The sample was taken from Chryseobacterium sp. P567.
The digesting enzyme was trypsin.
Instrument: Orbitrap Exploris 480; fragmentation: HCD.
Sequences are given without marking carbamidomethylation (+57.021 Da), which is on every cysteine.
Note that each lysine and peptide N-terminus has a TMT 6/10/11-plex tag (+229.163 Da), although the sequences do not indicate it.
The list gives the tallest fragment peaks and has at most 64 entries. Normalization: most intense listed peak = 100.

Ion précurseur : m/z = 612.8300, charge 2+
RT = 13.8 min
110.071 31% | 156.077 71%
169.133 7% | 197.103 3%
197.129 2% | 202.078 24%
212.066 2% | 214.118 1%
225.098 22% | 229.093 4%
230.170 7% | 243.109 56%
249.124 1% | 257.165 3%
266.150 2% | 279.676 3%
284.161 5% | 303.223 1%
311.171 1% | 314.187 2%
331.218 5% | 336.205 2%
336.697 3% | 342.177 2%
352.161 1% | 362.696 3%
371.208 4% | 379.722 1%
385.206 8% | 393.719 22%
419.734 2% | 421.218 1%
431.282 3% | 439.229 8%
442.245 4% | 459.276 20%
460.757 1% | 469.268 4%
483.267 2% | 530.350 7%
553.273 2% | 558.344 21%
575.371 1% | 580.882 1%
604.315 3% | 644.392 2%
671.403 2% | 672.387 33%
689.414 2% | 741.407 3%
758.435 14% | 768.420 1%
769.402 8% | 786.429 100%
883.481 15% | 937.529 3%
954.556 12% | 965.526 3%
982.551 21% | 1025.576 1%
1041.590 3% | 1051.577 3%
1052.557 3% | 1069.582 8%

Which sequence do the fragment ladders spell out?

From precursor m/z 612.8300 and charge 2+, the neutral mass comes to 1223.645 Da.

For the y series, read from the C-terminus and start from water plus a proton (19.018):
y1 156.077: +137.059 = H
y2 243.109: +87.032 = S
y3 342.177: +99.068 = V
y4 439.229: +97.052 = P
y5 553.273: +114.044 = N
From the final y ion to the whole peptide (MH+): 671.38 = a stretch that the mass alone does not identify

From the N-terminus, the b series, with one proton (1.007) as its origin:
b1 331.218: +330.211 = T with the terminal +229.16
b2 459.276: +128.058 = Q
b3 558.344: +99.068 = V
b4 672.387: +114.043 = N
b5 786.429: +114.042 = N
b6 883.481: +97.052 = P
b7 982.551: +99.070 = V
b8 1069.582: +87.031 = S
Whole peptide (MH+, less water) minus the last b ion: 137.06 = H

Peptide: TQVNNPVSH | calculated mass: 1223.646 Da.

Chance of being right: 0.99
Ion assignments: 110.071 is H immonium, 156.077 is y1, 169.133 is int(PV-CO), 197.129 is int(PV), 214.118 is int(VN), 225.098 is y2-H2O, 229.093 is int(NN), 230.170 is tag ion, 243.109 is y2, 266.150 is int(PVS-H2O), 284.161 is int(PVS), 303.223 is a1, 311.171 is int(NPV), 331.218 is b1, 342.177 is y3, 421.218 is y4-H2O, 431.282 is a2, 439.229 is y4, 442.245 is b2-NH3, 459.276 is b2, 530.350 is a3, 553.273 is y5, 558.344 is b3, 604.315 is parent-NH3²⁺, 644.392 is a4, 672.387 is b4, 758.435 is a5, 768.420 is b5-H2O, 769.402 is b5-NH3, 786.429 is b5, 883.481 is b6, 954.556 is a7, 965.526 is b7-NH3, 982.551 is b7, 1041.590 is a8, 1051.577 is b8-H2O, 1052.557 is b8-NH3, 1069.582 is b8